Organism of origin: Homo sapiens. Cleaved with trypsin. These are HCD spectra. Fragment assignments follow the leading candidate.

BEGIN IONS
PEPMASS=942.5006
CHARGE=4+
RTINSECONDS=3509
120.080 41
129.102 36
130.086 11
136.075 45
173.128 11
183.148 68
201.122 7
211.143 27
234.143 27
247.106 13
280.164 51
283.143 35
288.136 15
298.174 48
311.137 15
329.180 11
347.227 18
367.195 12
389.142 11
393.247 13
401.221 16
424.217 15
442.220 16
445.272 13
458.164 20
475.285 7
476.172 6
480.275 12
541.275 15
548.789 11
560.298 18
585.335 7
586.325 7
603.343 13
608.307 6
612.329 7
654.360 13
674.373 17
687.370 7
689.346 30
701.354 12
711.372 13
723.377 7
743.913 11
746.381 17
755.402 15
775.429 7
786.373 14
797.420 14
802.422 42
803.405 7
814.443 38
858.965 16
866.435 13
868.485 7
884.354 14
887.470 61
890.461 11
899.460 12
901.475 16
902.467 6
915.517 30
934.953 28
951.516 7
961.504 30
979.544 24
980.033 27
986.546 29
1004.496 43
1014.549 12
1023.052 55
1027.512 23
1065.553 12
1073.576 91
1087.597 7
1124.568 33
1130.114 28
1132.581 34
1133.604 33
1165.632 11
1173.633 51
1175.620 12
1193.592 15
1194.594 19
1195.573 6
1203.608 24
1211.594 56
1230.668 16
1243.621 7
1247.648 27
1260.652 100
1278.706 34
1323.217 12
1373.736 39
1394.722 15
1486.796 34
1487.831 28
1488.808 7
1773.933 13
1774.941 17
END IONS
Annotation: 234.143 is y2 +SK | 347.227 is y3 +I | 475.285 is y4 +Q | 603.343 is y5 +Q | 674.373 is y6 +A | 775.429 is y7 +T | 1004.496 is y9 +DN | 1132.581 is y10 +K | 1260.652 is y12 +GA | 1373.736 is y13 +L | 687.370 is y13++ | 743.913 is y14++ +L | 858.965 is y16++ +MV | 1773.933 is y17 +G | 887.470 is y17++ | 979.544 is y19++ +AL | 1023.052 is y20++ +S | 1073.576 is y21++ +T | 1130.114 is y22++ +I | 1173.633 is y23++ +S | 1278.706 is y25++ +PI | 701.354 is b6 | 814.443 is b7 +I | 961.504 is b8 +F | 1124.568 is b9 +Y | 1211.594 is b10 +S | 711.372 is b12++ +PI | 129.102 is y1-H2O | 130.086 is y1-NH3 | 585.335 is y5-H2O | 586.325 is y5-NH3 | 329.180 is y6-NH3++ | 1243.621 is y12-NH3 | 1014.549 is y20-NH3++ | 797.420 is b7-NH3 | 1193.592 is b10-H2O | 746.381 is b13-NH3++ | 802.422 is b14-H2O++ | 173.128 is int(IS-CO) | 183.148 is int(PI-CO) | 201.122 is int(IS) | 211.143 is int(PI) | 280.164 is int(SPI-H2O) | 283.143 is int(FY-CO) | 288.136 is int(GMV) | 298.174 is int(SPI) | 311.137 is int(FY) | 401.221 is int(LGMV) | 120.080 is immonium F | 136.075 is immonium Y | 1194.594 is b10-H2O 13C | 1774.941 is y17 13C
Peptide call: KSKENNIFYSPISITSALGMVLLGAKDNTAQQISK (99%)
Elemental formula: C166H276N44O53S
Monoisotopic mass: 3765.9975 Da
Error: -6.4 ppm
Bond coverage: 23 of 34
Protein match: Serpin B4 (SERPINB4, P48594)
Species: Homo sapiens
Precursor neutral mass: 3765.973 Da